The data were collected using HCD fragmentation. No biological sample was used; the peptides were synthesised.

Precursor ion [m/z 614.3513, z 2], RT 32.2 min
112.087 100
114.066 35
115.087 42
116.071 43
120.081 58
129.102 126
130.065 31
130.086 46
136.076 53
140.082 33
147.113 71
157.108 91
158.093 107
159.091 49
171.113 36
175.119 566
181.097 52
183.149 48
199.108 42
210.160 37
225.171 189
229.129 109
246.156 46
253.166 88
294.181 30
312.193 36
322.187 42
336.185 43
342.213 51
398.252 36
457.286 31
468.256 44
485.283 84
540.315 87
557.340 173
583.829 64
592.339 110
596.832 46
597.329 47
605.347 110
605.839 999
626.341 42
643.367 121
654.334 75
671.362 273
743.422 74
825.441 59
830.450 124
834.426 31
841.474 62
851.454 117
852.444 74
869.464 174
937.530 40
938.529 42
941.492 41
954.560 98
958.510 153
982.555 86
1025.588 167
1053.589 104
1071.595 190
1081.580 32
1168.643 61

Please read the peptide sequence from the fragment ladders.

At charge 2+, a precursor m/z of 614.3513 gives a neutral mass of 1226.688 Da.

y series | from C-terminus | start H2O + H+ (19.018):
y1 175.119: +156.101 = R
y2 246.156: +71.037 = A
y ion 557.340: +311.184 = unidentified residues
y ion 743.422: +186.082 = W
y ion 830.450: +87.028 = S
y ion 958.510: +128.060 = Q
y ion 1071.595: +113.085 = L/I
From the last y ion to the intact peptide (MH+): 156.10 = R

Beginning at a proton (1.007), read the b ions from the N-terminus:
b ion 398.252: +397.245 = unidentified residues
b ion 485.283: +87.031 = S
b ion 671.362: +186.079 = W
b ion 869.464: +198.102 = a gap (could be P + T, in either order)
b ion 982.555: +113.091 = L/I
b ion 1053.589: +71.034 = A
What remains between the final b ion and the whole peptide (MH+, less water)? 156.10 = R

Combined: RLQSW<gap 198.102>LAR. These steps give only the mass of each gap. Read L as L or I.

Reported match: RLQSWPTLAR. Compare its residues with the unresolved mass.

198.102: PT, 198.100 by calculation
Total: 1226.688 Da calculated, 1226.688 Da from the precursor.

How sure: 99%
Peak annotations:
  112.087 R-NH3 immonium
  157.108 y1-H2O
  158.093 y1-NH3
  159.091 W immonium
  171.113 int. PT-CO
  175.119 y1
  181.097 int. PT-H2O
  199.108 int. PT
  229.129 y2-NH3
  246.156 y2
  253.166 b2-NH3
  294.181 int. PTL-H2O
  312.193 int. PTL
  336.185 b5 2+
  342.213 y3-NH3
  398.252 b3
  457.286 a4
  468.256 b4-NH3
  485.283 b4
  540.315 y5-NH3
  557.340 y5
  605.347 parent-H2O 2+
  605.839 parent-NH3 2+
  643.367 a5
  654.334 b5-NH3
  671.362 b5
  743.422 y6
  830.450 y7
  851.454 b7-H2O
  852.444 b7-NH3
  869.464 b7
  941.492 y8-NH3
  958.510 y8
  982.555 b8
  1025.588 a9
  1053.589 b9
  1071.595 y9